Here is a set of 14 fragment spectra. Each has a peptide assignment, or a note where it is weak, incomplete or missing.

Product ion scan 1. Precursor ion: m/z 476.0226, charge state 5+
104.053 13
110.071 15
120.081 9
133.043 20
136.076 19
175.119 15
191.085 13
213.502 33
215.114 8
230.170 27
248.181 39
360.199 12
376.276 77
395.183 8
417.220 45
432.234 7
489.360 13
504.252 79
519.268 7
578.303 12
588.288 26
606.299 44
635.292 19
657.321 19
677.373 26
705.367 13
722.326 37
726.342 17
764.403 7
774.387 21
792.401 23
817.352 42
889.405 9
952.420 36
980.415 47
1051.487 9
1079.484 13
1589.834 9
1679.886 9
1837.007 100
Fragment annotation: y1 = 376.276, y2 = 489.360, b5 = 657.321, b6 = 817.352, b7 = 980.415, b8 = 1079.484, a7 = 952.420, a8 = 1051.487, H immonium = 110.071, C(cam) immonium = 133.043, Y immonium = 136.076, intact tag = 230.170
Candidate: HRHPEC[Carbamidomethyl]YVC[Carbamidomethyl]TDC[Carbamidomethyl]GTNLK[TMT6plex]
Chance of being right: 0.90
Elemental formula: C95[13C]4H155N30[15N]O31S3
Calculated mass: 2375.0772 Da
Share of listed intensity explained: 34%
Cleavages seen: 6 of 16

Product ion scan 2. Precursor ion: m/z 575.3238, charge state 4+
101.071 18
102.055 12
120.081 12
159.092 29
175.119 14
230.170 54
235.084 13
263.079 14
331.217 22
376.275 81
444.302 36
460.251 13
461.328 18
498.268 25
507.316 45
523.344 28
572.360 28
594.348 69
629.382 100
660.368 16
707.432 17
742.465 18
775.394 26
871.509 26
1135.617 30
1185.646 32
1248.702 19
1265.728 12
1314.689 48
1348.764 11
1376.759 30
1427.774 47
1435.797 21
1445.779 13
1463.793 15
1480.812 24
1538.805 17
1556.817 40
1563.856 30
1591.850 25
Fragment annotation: y1 = 376.275, y2 = 507.316, y3 = 594.348, y4 = 707.432, y9 = 1314.689, y10 = 1427.774, y11 = 1556.817, b1 = 331.217, b2 = 444.302, b3 = 572.360, b4 = 629.382, b5 = 742.465, b6 = 871.509, b8 = 1135.617, b9 = 1248.702, b10 = 1376.759, b11 = 1463.793, b12 = 1591.850, y11-H2O = 1538.805, b11-H2O = 1445.779, a10 = 1348.764, a11 = 1435.797, a12 = 1563.856, Q immonium = 101.071, E immonium = 102.055, intact tag = 230.170
Candidate: [TMT6plex]-TLQGLEIELQSQLSMK[TMT6plex] with a sodium ion in place of a proton (+21.982 Da); the site is not settled
Chance of being right: 0.80
Next best: [TMT6plex]-TIQGLEIELQSQLSMK[TMT6plex] with a sodium ion in place of a proton (+21.982 Da) (unlocalised), probability 0.10
Leucine and isoleucine cannot be told apart here.

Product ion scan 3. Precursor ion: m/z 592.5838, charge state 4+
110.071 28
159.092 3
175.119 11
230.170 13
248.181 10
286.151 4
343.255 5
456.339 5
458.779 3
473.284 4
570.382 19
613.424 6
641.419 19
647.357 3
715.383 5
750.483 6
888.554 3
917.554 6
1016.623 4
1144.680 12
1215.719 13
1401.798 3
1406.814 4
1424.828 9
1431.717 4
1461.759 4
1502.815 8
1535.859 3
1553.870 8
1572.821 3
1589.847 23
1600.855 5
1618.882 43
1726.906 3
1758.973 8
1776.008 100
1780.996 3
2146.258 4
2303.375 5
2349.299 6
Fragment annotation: y1 = 175.119, y4 = 473.284, y6 = 715.383, y11 = 1502.815, y12 = 1589.847, y13 = 1726.906, b1 = 343.255, b2 = 456.339, b3 = 570.382, b4 = 641.419, b9 = 1424.828, b10 = 1553.870, b12 = 1780.996, y2-NH3 = 286.151, y12-NH3 = 1572.821, b9-H2O = 1406.814, b10-H2O = 1535.859, a4 = 613.424, int(SSK[TMT6plex]D) = 647.357, H immonium = 110.071, intact tag = 230.170
Candidate: [TMT6plex]-LLNAHSSK[TMT6plex]DEVQNAVQR
Chance of being right: 0.99
Elemental formula: C95[13C]8H173N29[15N]2O32
Calculated mass: 2366.3072 Da
Share of listed intensity explained: 43%
Cleavages seen: 12 of 16
Termini: one end was not made by the enzyme

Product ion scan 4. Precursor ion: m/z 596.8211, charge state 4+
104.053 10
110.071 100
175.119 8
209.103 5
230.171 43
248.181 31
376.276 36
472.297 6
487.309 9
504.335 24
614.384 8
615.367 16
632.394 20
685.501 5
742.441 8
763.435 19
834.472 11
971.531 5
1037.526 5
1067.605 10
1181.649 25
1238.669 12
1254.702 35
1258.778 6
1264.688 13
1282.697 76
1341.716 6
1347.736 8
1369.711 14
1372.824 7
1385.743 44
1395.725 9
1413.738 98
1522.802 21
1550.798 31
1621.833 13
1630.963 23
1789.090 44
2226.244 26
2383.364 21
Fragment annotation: y1 = 376.276, y2 = 504.335, y3 = 632.394, y4 = 763.435, y5 = 834.472, y6 = 971.531, b2 = 472.297, b4 = 742.441, b7 = 1067.605, b8 = 1181.649, b9 = 1282.697, b10 = 1413.738, b11 = 1550.798, b12 = 1621.833, y2-NH3 = 487.309, y3-H2O = 614.384, y3-NH3 = 615.367, b9-H2O = 1264.688, b10-H2O = 1395.725, a9 = 1254.702, a10 = 1385.743, a11 = 1522.802, int(HA) = 209.103, M immonium = 104.053, H immonium = 110.071, intact tag = 230.171
Candidate: [TMT6plex]-LENRVPENTMHAMQQK[TMT6plex]
Chance of being right: 0.99
Elemental formula: C95[13C]8H172N28[15N]2O30S2
Calculated mass: 2383.2506 Da
Share of listed intensity explained: 76%
Cleavages seen: 11 of 15
Termini: one end was not made by the enzyme

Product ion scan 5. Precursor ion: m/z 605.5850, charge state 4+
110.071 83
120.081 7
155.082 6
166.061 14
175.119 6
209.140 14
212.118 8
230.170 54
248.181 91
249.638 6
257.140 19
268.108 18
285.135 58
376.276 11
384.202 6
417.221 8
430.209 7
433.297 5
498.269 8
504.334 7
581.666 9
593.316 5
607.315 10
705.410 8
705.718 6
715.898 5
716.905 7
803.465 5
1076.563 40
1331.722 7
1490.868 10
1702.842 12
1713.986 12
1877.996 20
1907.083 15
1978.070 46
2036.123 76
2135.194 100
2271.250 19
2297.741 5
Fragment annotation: y1 = 376.276, y5 = 705.410, y12 = 1907.083, y13 = 2036.123, y14 = 2135.194, b2 = 285.135, b3 = 384.202, a2 = 257.140, H immonium = 110.071, F immonium = 120.081, intact tag = 230.170
Candidate: FHVEEEGK[TMT6plex]GK[TMT6plex]DASGNK[TMT6plex]
Chance of being right: 0.90
Elemental formula: C97[13C]12H174N25[15N]3O33
Calculated mass: 2418.3112 Da
Share of listed intensity explained: 51%
Cleavages seen: 5 of 15

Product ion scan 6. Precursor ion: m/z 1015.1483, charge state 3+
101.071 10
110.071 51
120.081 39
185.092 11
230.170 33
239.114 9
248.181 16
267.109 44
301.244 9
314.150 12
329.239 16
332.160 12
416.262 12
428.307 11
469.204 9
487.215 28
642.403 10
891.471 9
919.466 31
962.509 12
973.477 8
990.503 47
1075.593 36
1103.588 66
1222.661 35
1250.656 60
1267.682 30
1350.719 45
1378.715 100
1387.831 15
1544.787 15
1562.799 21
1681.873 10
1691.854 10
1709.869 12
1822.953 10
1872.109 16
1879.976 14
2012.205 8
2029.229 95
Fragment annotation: y4 = 487.215, b5 = 919.466, b6 = 990.503, b7 = 1103.588, b8 = 1250.656, b9 = 1378.715, b11 = 1562.799, b12 = 1709.869, b13 = 1822.953, b14 = 1879.976, y4-H2O = 469.204, b6-NH3 = 973.477, b11-H2O = 1544.787, b12-H2O = 1691.854, a5 = 891.471, a6 = 962.509, a7 = 1075.593, a8 = 1222.661, a9 = 1350.719, a12 = 1681.873, int(PS) = 185.092, int(HE-CO) = 239.114, int(HE) = 267.109, int(PSF-H2O) = 314.150, int(PSF) = 332.160, Q immonium = 101.071, H immonium = 110.071, F immonium = 120.081, intact tag = 230.170
Candidate: [TMT6plex]-FRC[Carbamidomethyl]PEALFQPSFLGMESC[Carbamidomethyl]GIHETT
Chance of being right: 0.90
Elemental formula: C131[13C]4H204N33[15N]O40S3
Calculated mass: 3042.4241 Da
Share of listed intensity explained: 77%
Cleavages seen: 10 of 23
Termini: one end was not made by the enzyme

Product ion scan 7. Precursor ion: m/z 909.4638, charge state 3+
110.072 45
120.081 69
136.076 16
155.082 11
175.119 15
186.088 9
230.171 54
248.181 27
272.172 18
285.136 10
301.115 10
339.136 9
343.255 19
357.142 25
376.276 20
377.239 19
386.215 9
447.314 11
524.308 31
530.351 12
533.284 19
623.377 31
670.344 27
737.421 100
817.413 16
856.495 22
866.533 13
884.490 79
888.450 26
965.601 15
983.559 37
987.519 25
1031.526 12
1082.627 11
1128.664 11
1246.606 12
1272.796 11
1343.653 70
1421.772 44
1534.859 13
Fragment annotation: y1 = 175.119, y2 = 272.172, y3 = 386.215, y4 = 533.284, y5 = 670.344, y6 = 817.413, y7 = 888.450, y8 = 987.519, y11 = 1246.606, y12 = 1343.653, b1 = 377.239, b2 = 524.308, b3 = 623.377, b4 = 737.421, b5 = 884.490, b6 = 983.559, b7 = 1082.627, a5 = 856.495, int(PG) = 155.082, int(GQ) = 186.088, int(FH) = 285.136, int(GQD) = 301.115, int(DPGS) = 357.142, H immonium = 110.072, F immonium = 120.081, intact tag = 230.171
Candidate: [TMT6plex]-FFVNFVVGQDPGSDVAFHFNPR at M+1
Chance of being right: 0.99
Elemental formula: C126[13C]4H182N31[15N]O33
Calculated mass: 2724.3652 Da
Share of listed intensity explained: 78%
Cleavages seen: 17 of 21

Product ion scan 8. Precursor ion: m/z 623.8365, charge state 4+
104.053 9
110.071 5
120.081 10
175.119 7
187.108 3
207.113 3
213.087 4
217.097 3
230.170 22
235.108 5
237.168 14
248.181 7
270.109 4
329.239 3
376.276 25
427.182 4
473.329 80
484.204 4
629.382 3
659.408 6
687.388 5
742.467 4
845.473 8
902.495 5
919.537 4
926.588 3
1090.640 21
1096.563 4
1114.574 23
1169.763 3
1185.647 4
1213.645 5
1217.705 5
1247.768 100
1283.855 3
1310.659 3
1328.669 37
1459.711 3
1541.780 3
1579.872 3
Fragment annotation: y1 = 376.276, y2 = 473.329, y2^2 = 237.168, b2 = 235.108, b2-H2O = 217.097, a2 = 207.113, int(GPD) = 270.109, int(PDVD) = 427.182, int(PGFK[TMT6plex]) = 659.408, int(PGFK[TMT6plex]GE) = 845.473, M immonium = 104.053, F immonium = 120.081, intact tag = 230.170
Candidate: FSMPGFK[TMT6plex]GEGPDVDVNLPK[TMT6plex]
Chance of being right: 0.60

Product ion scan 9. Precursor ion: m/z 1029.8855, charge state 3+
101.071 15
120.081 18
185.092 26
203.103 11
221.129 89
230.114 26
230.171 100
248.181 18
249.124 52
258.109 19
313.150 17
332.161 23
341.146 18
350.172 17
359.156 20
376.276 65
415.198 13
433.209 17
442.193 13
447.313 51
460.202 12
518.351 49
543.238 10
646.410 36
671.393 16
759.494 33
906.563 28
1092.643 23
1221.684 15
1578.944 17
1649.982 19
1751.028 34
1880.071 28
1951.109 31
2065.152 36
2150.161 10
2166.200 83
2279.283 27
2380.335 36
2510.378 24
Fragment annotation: y1 = 376.276, y2 = 447.313, y3 = 518.351, y4 = 646.410, y5 = 759.494, y6 = 906.563, y7 = 1092.643, y8 = 1221.684, y9 = 1578.944, y10 = 1649.982, y11 = 1751.028, y12 = 1880.071, y13 = 1951.109, y14 = 2065.152, y15 = 2166.200, y16 = 2279.283, y17 = 2380.335, b2 = 249.124, b3 = 350.172, b3-H2O = 332.161, b4-H2O = 433.209, a2 = 221.129, int(TT-H2O) = 185.092, int(TT) = 203.103, int(TQ) = 230.114, int(QE) = 258.109, int(TQE-H2O) = 341.146, int(TQE) = 359.156, int(TTQE) = 460.202, Q immonium = 101.071, F immonium = 120.081, intact tag = 230.171
Candidate: TFTTQETITNAETAK[TMT6plex]EWFLQAAK[TMT6plex]
Chance of being right: 0.99
Elemental formula: C134[13C]8H221N31[15N]2O43
Calculated mass: 3086.6330 Da
Share of listed intensity explained: 90%
Cleavages seen: 19 of 22

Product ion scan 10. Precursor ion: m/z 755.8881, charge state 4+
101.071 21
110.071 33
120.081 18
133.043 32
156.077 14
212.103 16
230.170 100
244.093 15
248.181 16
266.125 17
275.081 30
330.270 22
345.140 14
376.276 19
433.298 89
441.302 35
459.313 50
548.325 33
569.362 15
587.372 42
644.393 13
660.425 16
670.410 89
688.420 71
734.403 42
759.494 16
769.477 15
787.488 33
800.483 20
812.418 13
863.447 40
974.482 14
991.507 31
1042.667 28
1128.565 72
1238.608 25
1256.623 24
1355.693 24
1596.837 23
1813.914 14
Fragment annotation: y1 = 376.276, y2 = 433.298, y3 = 548.325, y4 = 734.403, y5 = 863.447, y6 = 991.507, y7 = 1128.565, y8 = 1256.623, y9 = 1355.693, y12 = 1596.837, b2 = 459.313, b3 = 587.372, b4 = 688.420, b5 = 787.488, y6-NH3 = 974.482, y8-H2O = 1238.608, b2-H2O = 441.302, b3-H2O = 569.362, b4-H2O = 670.410, b5-H2O = 769.477, a1 = 330.270, a4 = 660.425, a5 = 759.494, int(DGA) = 244.093, int(QH) = 266.125, int(C[Carbamidomethyl]N) = 275.081, int(TDGA) = 345.140, Q immonium = 101.071, H immonium = 110.071, F immonium = 120.081, C(cam) immonium = 133.043, intact tag = 230.170
Candidate: K[TMT6plex]TQTVC[Carbamidomethyl]NFTDGALVQHQEWDGK[TMT6plex]
Chance of being right: 0.95
Elemental formula: C126[13C]8H208N34[15N]2O41S
Calculated mass: 3019.5227 Da
Share of listed intensity explained: 89%
Cleavages seen: 14 of 21

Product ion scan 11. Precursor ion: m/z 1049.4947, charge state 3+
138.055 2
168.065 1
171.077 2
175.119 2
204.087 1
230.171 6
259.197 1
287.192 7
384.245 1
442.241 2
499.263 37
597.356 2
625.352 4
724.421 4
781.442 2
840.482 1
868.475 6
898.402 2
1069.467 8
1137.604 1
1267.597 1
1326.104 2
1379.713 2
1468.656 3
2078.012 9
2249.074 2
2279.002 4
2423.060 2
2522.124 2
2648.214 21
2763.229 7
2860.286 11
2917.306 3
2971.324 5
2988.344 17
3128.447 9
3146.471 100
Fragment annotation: y1 = 175.119, y4 = 442.241, y5 = 499.263, y9 = 898.402, y11 = 1069.467, y15 = 1468.656, y24 = 2279.002, y26 = 2423.060, y27 = 2522.124, y30 = 2763.229, y31 = 2860.286, b1 = 287.192, b2 = 384.245, b5 = 625.352, b6 = 724.421, b7 = 781.442, b8 = 868.475, b11 = 1137.604, b14 = 1379.713, b21 = 2078.012, b23 = 2249.074, b27 = 2648.214, a1 = 259.197, a5 = 597.356, a8 = 840.482, prec = 3146.471, int(P[Oxidation]G) = 171.077, intact tag = 230.171
Candidate: [TMT6plex]-GPP[Oxidation]GAVGSP[Oxidation]GVNGAP[Oxidation]GEAGRDGNP[Oxidation]GNDGPP[Oxidation]GR
Chance of being right: 0.35

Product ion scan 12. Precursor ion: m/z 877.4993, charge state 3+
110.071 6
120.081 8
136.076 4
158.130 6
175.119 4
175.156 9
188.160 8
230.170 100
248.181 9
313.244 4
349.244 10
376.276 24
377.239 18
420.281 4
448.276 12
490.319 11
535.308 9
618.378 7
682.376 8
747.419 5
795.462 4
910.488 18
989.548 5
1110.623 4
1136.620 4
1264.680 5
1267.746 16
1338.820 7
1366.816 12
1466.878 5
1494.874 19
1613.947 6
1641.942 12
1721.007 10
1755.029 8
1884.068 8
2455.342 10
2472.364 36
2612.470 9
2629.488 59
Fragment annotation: y1 = 376.276, y2 = 490.319, y3 = 618.378, y4 = 747.419, y6 = 989.548, y7 = 1136.620, y8 = 1264.680, y10 = 1721.007, b1 = 377.239, b2 = 448.276, b3 = 535.308, b4 = 682.376, b5 = 795.462, b6 = 910.488, b7 = 1267.746, b8 = 1366.816, b9 = 1494.874, b10 = 1641.942, b11 = 1755.029, b12 = 1884.068, a1 = 349.244, a2 = 420.281, a8 = 1338.820, a9 = 1466.878, a10 = 1613.947, F immonium = 120.081, intact tag = 230.170
Candidate: [TMT6plex]-FASFIDK[TMT6plex]VQFLEQ[Deamidated]QNK[TMT6plex]
Chance of being right: 0.95
Elemental formula: C114[13C]12H195N24[15N]3O33
Calculated mass: 2629.4724 Da
Share of listed intensity explained: 68%
Cleavages seen: 15 of 15

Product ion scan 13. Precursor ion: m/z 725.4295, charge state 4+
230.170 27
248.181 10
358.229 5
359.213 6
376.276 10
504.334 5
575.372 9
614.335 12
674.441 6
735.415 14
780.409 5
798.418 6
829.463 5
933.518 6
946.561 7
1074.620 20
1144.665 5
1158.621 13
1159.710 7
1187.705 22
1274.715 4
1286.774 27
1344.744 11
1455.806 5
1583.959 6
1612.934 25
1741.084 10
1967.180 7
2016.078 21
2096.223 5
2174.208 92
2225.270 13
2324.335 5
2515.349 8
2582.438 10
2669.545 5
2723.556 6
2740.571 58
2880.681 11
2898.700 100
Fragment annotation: y1 = 376.276, y2 = 504.334, y3 = 575.372, y4 = 674.441, y8 = 1158.621, y10 = 1612.934, b4 = 946.561, b5 = 1074.620, b6 = 1187.705, b7 = 1286.774, b9 = 1741.084, b11 = 1967.180, b12 = 2096.223, b13 = 2225.270, b14 = 2324.335, a6 = 1159.710, prec = 2898.700, intact tag = 230.170
Candidate: [TMT6plex]-TEK[TMT6plex]EQIVPK[TMT6plex]PEEEVAQK[TMT6plex]
Chance of being right: 0.99
Elemental formula: C118[13C]16H224N26[15N]4O39
Calculated mass: 2897.6885 Da
Share of listed intensity explained: 51%
Cleavages seen: 11 of 16
Termini: one end was not made by the enzyme

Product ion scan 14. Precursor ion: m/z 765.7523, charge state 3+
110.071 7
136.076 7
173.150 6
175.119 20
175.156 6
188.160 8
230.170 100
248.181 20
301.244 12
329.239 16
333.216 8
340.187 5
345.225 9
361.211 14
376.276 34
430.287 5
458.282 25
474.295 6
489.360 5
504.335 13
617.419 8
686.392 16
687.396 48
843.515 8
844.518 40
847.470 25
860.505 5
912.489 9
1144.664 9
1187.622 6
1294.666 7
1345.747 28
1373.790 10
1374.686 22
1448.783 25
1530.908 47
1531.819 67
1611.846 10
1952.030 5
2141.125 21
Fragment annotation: y1 = 175.119, y3 = 345.225, y7 = 847.470, b1 = 361.211, b2 = 474.295, b10 = 1448.783, b11 = 1611.846, y12-NH3 = 1531.819, a1 = 333.216, int(PLE) = 340.187, Y immonium = 136.076, intact tag = 230.170
Candidate: [TMT6plex]-MLSGETAK[TMT6plex]GDYPLEAVR
Chance of being right: 0.85
Elemental formula: C95[13C]8H169N23[15N]2O31S
Calculated mass: 2294.2346 Da
Share of listed intensity explained: 40%
Cleavages seen: 6 of 16
Termini: one end was not made by the enzyme

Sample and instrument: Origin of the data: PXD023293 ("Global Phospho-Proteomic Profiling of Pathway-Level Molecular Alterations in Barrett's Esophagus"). Species: Homo sapiens. Digestion protease: trypsin. Acquired on Q Exactive HF-X. Processing: isotope clusters collapsed and converted to charge 1; other peaks left as measured.